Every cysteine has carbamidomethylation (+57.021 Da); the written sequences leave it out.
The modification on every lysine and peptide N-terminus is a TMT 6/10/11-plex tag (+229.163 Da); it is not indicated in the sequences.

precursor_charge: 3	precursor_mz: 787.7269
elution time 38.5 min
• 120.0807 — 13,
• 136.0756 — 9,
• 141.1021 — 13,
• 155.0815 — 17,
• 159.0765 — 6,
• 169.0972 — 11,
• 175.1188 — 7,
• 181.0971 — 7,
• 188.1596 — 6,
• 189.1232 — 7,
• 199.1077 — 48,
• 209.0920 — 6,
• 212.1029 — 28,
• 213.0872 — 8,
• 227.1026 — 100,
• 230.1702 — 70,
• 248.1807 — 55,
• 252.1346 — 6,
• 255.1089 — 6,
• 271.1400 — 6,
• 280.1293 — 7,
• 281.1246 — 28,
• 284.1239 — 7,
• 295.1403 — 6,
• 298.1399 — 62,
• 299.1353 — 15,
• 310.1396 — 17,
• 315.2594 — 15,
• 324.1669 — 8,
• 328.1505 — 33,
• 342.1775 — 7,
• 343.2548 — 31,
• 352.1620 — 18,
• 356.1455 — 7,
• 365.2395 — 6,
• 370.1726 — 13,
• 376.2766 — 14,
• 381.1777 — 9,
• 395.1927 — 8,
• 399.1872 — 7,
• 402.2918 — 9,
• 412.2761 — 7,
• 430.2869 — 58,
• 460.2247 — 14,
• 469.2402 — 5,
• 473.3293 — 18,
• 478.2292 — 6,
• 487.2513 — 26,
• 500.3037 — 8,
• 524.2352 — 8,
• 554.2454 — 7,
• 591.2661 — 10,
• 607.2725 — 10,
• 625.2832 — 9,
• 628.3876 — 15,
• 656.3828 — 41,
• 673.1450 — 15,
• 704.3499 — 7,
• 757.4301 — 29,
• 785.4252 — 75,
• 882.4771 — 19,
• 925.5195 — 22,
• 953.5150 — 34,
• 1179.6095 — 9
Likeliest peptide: LSPEEPAPEAPETPEAPGGSAV 0.90
Modifications: only the fixed ones
Theoretical neutral mass: 2360.1586 Da
Explained intensity: 57%
From protein: TSC22 domain family protein 3 (Tsc22d3, Q9EQZ1)
Protein's organism: Rattus norvegicus
Measured neutral mass: 2360.159 Da
Order not fixed by the main ion series: P3-E4, P8-E9, A10-A16, P17-S20, A21-V22
Ions assigned: y2 at 189.1232 | int PGG at 212.1029 | cleaved tag at 230.1702 | int EPA-H2O at 280.1293 | int EPA at 298.1399 | int PGGS at 299.1353 | int PET-H2O at 310.1396 | a1 at 315.2594 | int PET at 328.1505 | b1 at 343.2548 | int PEE at 356.1455 | int PGGSA at 370.1726 | int EPAP at 395.1927 | int APET at 399.1872 | a2 at 402.2918 | b2-H2O at 412.2761 | b2 at 430.2869 | y6-H2O at 469.2402 | y6 at 487.2513 | int PEEPA at 524.2352 | int PETPE at 554.2454 | int PEAPET at 625.2832 | a4 at 628.3876 | b4 at 656.3828 | a5 at 757.4301 | b5 at 785.4252 | b6 at 882.4771 | a7 at 925.5195 | b7 at 953.5150 | b9 at 1179.6095

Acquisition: This one is from Rattus norvegicus. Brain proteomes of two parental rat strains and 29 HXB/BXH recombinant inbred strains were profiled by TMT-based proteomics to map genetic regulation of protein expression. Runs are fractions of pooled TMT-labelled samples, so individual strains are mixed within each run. Proteolytic enzyme: trypsin. Note that the data were acquired on Orbitrap Fusion with HCD fragmentation.